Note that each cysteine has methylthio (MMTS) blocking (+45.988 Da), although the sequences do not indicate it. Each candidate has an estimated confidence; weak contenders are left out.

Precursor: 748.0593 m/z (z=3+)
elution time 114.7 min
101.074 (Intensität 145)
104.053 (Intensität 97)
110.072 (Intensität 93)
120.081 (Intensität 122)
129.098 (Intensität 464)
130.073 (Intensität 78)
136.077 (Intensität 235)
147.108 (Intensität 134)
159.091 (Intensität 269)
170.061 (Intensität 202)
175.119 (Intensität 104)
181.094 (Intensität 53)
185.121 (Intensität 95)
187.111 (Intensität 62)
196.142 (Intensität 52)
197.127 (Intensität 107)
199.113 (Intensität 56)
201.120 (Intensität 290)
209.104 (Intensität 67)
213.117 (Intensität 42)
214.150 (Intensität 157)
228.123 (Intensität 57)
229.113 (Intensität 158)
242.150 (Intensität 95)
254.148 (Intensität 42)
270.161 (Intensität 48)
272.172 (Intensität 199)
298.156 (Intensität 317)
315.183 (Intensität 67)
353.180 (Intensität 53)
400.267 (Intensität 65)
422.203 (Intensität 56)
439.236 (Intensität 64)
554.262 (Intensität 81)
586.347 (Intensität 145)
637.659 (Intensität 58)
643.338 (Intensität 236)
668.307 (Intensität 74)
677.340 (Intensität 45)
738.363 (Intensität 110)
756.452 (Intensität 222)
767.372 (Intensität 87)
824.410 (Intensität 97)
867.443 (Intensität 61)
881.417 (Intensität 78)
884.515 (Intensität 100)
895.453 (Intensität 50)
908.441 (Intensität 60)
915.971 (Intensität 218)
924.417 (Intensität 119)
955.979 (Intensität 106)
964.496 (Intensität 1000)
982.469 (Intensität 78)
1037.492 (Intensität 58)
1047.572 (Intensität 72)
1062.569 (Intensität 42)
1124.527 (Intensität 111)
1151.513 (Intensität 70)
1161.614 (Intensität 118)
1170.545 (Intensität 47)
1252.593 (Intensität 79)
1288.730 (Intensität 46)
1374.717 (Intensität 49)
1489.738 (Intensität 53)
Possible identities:
#1 WKPPMIDNVNYQGIWKPR | 99%
Theoretical neutral mass: 2241.1517 Da | Explained intensity: 49% | Precursor neutral mass: 2241.156 Da
Peak assignments: 175.119 is y1, 272.172 is y2, 400.267 is y3, 586.347 is y4, 756.452 is y6, 884.515 is y7, 1047.572 is y8, 1161.614 is y9, 1374.717 is y11, 867.443 is y14^2, 915.971 is y15^2, 964.496 is y16^2, 643.338 is y16^3, 315.183 is b2, 955.979 is y16-NH3^2, 298.156 is b2-NH3, 439.236 is int PPMI, 554.262 is int PPMID, 668.307 is int PPMIDN, 104.053 is imm M, 136.077 is imm Y, 159.091 is imm W

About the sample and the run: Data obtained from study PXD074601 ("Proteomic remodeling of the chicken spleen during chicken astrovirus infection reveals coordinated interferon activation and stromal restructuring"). Source species: Gallus gallus. The sample: strain: specific-pathogen-free White Leghorn; material: spleen; time: 4 days post-infection. Digest: trypsin. Instrument of acquisition: Q Exactive.